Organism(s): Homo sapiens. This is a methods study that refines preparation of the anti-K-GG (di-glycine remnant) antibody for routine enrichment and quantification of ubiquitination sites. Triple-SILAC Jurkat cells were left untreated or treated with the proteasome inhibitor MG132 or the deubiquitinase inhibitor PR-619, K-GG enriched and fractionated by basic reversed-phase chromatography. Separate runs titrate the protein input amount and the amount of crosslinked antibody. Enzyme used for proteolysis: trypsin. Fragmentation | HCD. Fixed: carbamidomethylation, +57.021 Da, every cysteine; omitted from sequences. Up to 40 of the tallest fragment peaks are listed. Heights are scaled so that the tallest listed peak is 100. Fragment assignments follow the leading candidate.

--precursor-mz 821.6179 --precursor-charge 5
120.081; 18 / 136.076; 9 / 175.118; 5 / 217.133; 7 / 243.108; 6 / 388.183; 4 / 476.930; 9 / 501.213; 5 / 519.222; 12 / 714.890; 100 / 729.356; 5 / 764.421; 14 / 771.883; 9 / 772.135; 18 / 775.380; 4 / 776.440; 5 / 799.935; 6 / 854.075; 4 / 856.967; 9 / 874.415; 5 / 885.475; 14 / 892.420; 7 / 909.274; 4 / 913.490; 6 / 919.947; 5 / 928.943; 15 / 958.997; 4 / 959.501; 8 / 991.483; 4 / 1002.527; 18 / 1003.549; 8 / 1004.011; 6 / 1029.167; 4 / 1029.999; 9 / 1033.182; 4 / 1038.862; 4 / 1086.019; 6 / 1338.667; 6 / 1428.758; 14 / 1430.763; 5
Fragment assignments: y1 +R at 175.118; y6 at 776.440; y7 +H at 913.490; y12 at 1428.758; y12++ at 714.890; y12+++ at 476.930; y13++ +V at 764.421; y14++ +A at 799.935; y15++ +N at 856.967; y16++ +G at 885.475; y17++ +F at 958.997; y18++ +S at 1002.527; b4 at 388.183; b5 +M at 519.222; b7 +PI at 729.356; b8 +Y at 892.420; b9 +V at 991.483; b17++ at 928.943; b25++ at 1338.667; b5-H2O at 501.213; b8-H2O at 874.415; b17-H2O++ at 919.947; b20-NH3++ at 1086.019; int QN at 243.108; immonium F at 120.081; immonium Y at 136.076; y17++ M+1 at 959.501
Call: TGTQMPIYVTGITNHQNPFSFGNAVPGLTFHWSVTKR
Est. probability: 0.90
Mods: none; Formula: C187H279N51O52S; Calculated monoisotopic mass: 4103.0476 Da; Matched intensity: 78%; Source protein: Nuclear pore membrane glycoprotein 210 (NUP210, Q8TEM1); Residues: 1181-1217; Protein's organism: Homo sapiens; Observed mass: 4103.053 Da